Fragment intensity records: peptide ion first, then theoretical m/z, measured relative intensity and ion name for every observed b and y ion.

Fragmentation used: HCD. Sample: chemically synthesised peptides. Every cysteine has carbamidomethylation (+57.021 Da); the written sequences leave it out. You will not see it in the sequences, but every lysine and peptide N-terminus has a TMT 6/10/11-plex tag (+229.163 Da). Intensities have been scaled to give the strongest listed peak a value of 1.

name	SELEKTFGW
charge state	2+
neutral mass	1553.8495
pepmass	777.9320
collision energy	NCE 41
205.097,0.05 "y1";
262.119,0.07 "y2";
317.202,0.32 "b1";
446.245,1.00 "b2";
523.318,0.21 "b5^2";
559.329,0.52 "b3";
573.842,0.17 "b6^2";
647.376,0.10 "b7^2";
675.887,0.06 "b8^2";
688.371,0.75 "b4";
867.493,0.16 "y5";
996.535,0.09 "y6";
1109.619,0.13 "y7";
1238.662,0.04 "y8"
END

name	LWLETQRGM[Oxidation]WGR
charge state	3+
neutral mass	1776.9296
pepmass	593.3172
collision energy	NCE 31
175.119,0.53 "y1";
232.140,0.09 "y2";
343.254,0.33 "b1";
418.220,0.12 "y3";
504.246,0.66 "y8^2";
529.334,0.40 "b2";
578.837,0.24 "b7^2";
607.348,0.05 "b8^2";
622.277,0.21 "y5";
642.418,0.52 "b3";
680.866,0.19 "b9^2";
718.349,0.24 "y11^2";
771.460,1.00 "b4";
802.416,0.40 "b11^2";
1000.567,0.07 "b6"
END

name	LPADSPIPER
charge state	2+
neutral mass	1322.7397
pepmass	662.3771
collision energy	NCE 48
175.119,0.95 "y1";
304.162,0.02 "y2";
343.254,0.90 "b1";
401.214,0.56 "y3";
440.307,0.04 "b2";
511.344,0.10 "b3";
514.298,0.04 "y4";
611.351,0.21 "y5";
626.371,0.52 "b4";
698.383,1.00 "y6";
713.403,0.27 "b5";
810.456,0.04 "b6";
813.410,0.05 "y7";
884.447,0.05 "y8";
923.540,0.02 "b7";
981.500,0.20 "y9"
END

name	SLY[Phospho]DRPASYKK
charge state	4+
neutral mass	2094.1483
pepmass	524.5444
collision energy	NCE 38
317.202,0.07 "b1";
367.270,0.04 "y2^2";
376.276,0.09 "y1";
384.578,0.11 "y6^3";
430.286,0.13 "b2";
436.612,0.55 "y7^3";
448.802,0.08 "y3^2";
472.726,0.42 "b5^2";
474.954,0.02 "y8^3";
492.318,0.35 "y4^2";
527.837,0.29 "y5^2";
555.964,0.02 "y9^3";
556.771,0.02 "b7^2";
573.967,0.05 "b10^3";
576.363,1.00 "y6^2";
593.658,0.07 "y10^3";
654.414,0.01 "y7^2";
673.316,0.08 "b3";
788.343,0.17 "b4"
END

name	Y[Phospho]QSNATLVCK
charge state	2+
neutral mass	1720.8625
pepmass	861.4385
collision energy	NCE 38
376.276,0.79 "y1";
473.200,0.63 "b1";
536.306,1.00 "y2";
601.258,0.28 "b2";
635.375,0.48 "y3";
688.290,0.09 "b3";
748.459,0.31 "y4";
802.333,0.30 "b4";
849.507,0.22 "y5";
873.371,0.30 "b5";
920.544,0.14 "y6";
974.418,0.08 "b6";
1034.587,0.11 "y7";
1087.502,0.12 "b7";
1121.619,0.12 "y8";
1186.571,0.23 "b8";
1249.677,0.10 "y9";
1346.601,0.04 "b9"
END

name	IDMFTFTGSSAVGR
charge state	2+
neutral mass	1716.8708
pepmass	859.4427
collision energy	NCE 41
175.119,0.37 "y1";
232.140,0.12 "y2";
331.209,0.08 "y3";
343.254,0.23 "b1";
402.246,0.10 "y4";
458.281,1.00 "b2";
489.278,0.08 "y5";
576.310,0.04 "y6";
589.322,0.30 "b3";
633.331,0.14 "y7";
734.379,0.13 "y8";
736.390,0.25 "b4";
837.438,0.32 "b5";
881.448,0.11 "y9";
982.495,0.12 "y10";
984.506,0.12 "b6";
1085.554,0.05 "b7";
1129.564,0.09 "y11";
1142.575,0.03 "b8";
1229.607,0.02 "b9";
1260.604,0.23 "y12";
1375.631,0.08 "y13";
1387.677,0.01 "b11";
1543.766,0.02 "b13"
END

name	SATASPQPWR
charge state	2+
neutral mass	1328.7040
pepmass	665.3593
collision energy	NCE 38
175.119,0.87 "y1";
317.202,0.47 "b1";
361.198,0.03 "y2";
388.239,0.33 "b2";
458.251,0.28 "y3";
489.287,0.33 "b3";
560.324,0.46 "b4";
586.310,0.02 "y4";
647.356,1.00 "b5";
683.362,0.20 "y5";
744.409,0.02 "b6";
770.394,0.10 "y6";
841.432,0.12 "y7";
872.468,0.45 "b7";
942.479,0.12 "y8";
969.520,0.01 "b8";
1013.516,0.13 "y9";
1155.600,0.09 "b9"
END

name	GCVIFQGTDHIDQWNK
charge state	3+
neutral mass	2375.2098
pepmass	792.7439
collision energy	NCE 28
376.276,0.19 "y1";
490.319,0.44 "y2";
546.291,0.06 "b3";
585.317,0.25 "y7^2";
642.830,0.06 "y8^2";
659.375,0.31 "b4";
672.832,1.00 "b10^2";
676.398,0.31 "y3";
729.374,0.44 "b11^2";
786.888,0.62 "b12^2";
804.457,0.31 "y4";
806.443,0.12 "b5";
850.917,0.56 "b13^2";
919.484,0.75 "y5";
934.502,0.06 "b6";
943.956,0.12 "b14^2";
1032.568,0.25 "y6";
1169.626,0.06 "y7";
1207.598,0.44 "b9"
END

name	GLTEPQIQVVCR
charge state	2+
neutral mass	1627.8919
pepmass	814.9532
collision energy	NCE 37
175.119,0.37 "y1";
287.192,0.32 "b1";
335.150,0.11 "y2";
400.276,0.34 "b2";
434.218,0.08 "y3";
501.323,0.29 "b3";
533.286,0.08 "y4";
630.366,0.95 "b4";
661.345,0.08 "y5";
727.419,0.05 "b5";
774.429,0.11 "y6";
855.477,0.47 "b6";
902.488,0.03 "y7";
968.561,0.24 "b7";
999.540,1.00 "y8";
1096.620,0.21 "b8";
1128.583,0.16 "y9";
1195.688,0.11 "b9";
1229.631,0.26 "y10";
1294.757,0.05 "b10";
1342.715,0.11 "y11"
END